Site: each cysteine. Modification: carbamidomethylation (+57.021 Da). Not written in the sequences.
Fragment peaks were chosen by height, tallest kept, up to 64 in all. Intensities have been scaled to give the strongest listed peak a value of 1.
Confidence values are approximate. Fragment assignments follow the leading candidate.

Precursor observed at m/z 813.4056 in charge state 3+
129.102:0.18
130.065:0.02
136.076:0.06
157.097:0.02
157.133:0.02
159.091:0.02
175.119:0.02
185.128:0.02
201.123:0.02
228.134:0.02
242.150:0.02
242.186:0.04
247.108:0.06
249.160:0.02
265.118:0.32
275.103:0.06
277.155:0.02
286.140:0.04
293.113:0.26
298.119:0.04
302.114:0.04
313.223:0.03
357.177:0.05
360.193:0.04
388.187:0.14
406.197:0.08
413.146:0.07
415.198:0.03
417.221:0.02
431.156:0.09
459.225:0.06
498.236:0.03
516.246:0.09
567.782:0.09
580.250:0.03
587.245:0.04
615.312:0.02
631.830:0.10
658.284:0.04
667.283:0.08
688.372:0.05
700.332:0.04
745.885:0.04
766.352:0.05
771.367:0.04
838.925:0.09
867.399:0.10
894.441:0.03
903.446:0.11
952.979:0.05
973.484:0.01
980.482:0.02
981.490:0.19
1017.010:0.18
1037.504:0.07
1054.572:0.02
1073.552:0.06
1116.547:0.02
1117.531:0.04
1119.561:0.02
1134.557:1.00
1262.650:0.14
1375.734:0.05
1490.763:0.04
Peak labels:
m/z 175.119: y1 +R
m/z 417.221: y4 +GGQ
m/z 580.250: y5 +M[Dioxidation]
m/z 667.283: y6 +S
m/z 766.352: y7 +V
m/z 867.399: y8 +T
m/z 980.482: y9 +I
m/z 1037.504: y10 +G
m/z 1134.557: y11 +P
m/z 567.782: y11²⁺
m/z 1262.650: y12 +K
m/z 631.830: y12²⁺
m/z 1375.734: y13 +I
m/z 688.372: y13²⁺
m/z 1490.763: y14 +D
m/z 745.885: y14²⁺
m/z 838.925: y15²⁺ +W
m/z 903.446: y16²⁺ +E
m/z 952.979: y17²⁺ +V
m/z 981.490: y18²⁺ +G
m/z 1017.010: y19²⁺ +A
m/z 1073.552: y20²⁺ +L
m/z 293.113: b2 +EY
m/z 406.197: b3 +L
m/z 1116.547: y11-H2O
m/z 1117.531: y11-NH3
m/z 894.441: y16-H2O²⁺
m/z 275.103: b2-H2O
m/z 388.187: b3-H2O
m/z 459.225: b4-H2O
m/z 516.246: b5-H2O
m/z 615.312: b6-H2O
m/z 265.118: a2
m/z 129.102: internal GV-CO
m/z 157.097: internal GV
m/z 157.133: internal LA-CO
m/z 185.128: internal LA
m/z 201.123: internal TV
m/z 228.134: internal AGV
m/z 242.150: internal LAG
m/z 242.186: internal IK
m/z 249.160: internal YL-CO
m/z 277.155: internal YL
m/z 286.140: internal GVE
m/z 302.114: internal WD
m/z 357.177: internal AGVE
m/z 413.146: internal EWD-H2O
m/z 415.198: internal VEW
m/z 431.156: internal EWD
m/z 136.076: immonium Y
m/z 159.091: immonium W
Ranking: {"EYLAGVEWDIKPGITVSM[Dioxidation]GGQR": "good"}
Modifications: dioxidation on M18
Molecular formula: C107H168N28O35S
Calculated mass: 2437.1948 Da
Matched intensity: 91%
Measured neutral mass: 2437.195 Da
Residues whose order the peaks leave open: E1-Y2, G19-Q21

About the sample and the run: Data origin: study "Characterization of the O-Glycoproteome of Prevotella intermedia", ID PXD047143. Material from Prevotella intermedia ATCC 25611 = DSM 20706 was analysed. Conditions of this sample: strain: ATCC 25611. Digested with trypsin. The experiment used Orbitrap Fusion Lumos as its mass spectrometer.